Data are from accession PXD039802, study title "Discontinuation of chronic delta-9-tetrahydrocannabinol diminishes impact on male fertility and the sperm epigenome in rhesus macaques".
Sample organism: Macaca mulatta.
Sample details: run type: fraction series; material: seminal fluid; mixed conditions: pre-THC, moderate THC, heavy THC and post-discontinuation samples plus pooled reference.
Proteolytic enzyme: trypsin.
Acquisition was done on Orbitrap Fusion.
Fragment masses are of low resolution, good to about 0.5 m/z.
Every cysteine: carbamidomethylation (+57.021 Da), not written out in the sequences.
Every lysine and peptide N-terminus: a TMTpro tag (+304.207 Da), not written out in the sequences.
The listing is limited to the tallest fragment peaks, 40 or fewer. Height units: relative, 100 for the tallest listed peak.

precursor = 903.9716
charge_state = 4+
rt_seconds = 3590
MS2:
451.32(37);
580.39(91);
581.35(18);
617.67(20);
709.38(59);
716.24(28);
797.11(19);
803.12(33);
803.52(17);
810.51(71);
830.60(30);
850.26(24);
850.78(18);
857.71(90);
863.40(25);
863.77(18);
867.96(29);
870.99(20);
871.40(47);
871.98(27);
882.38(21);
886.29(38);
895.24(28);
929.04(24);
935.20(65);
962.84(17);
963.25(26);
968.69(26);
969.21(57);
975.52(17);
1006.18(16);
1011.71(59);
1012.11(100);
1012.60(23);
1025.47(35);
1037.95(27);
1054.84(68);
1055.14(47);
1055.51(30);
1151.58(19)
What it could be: {"LHYGENGVQKDVSQSSSYSQTEEK": 0.90}
Modifications: only the fixed ones
Chemical formula: C137[13C]21H249N35[15N]6O54
Mass error: +1.3 ppm
Share of listed intensity explained: 47%
Bonds covered: 8 of 23
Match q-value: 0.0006
Organism: Macaca mulatta
Stretches of unproven order: L1-K10, S13-Y18, S19-Q20
Fragment matches: 451.32 is y_1; 580.39 is y_2; 581.35 is y_2+i; 709.38 is y_3; 810.51 is y_4; 863.77 is b_18^3; 867.96 is b_10^2; 882.38 is y_13^2; 935.20 is b_20^3; 969.21 is b_21^3; 975.52 is b_12^2; 1012.11 is b_22^3; 1025.47 is y_6; 1054.84 is b_23^3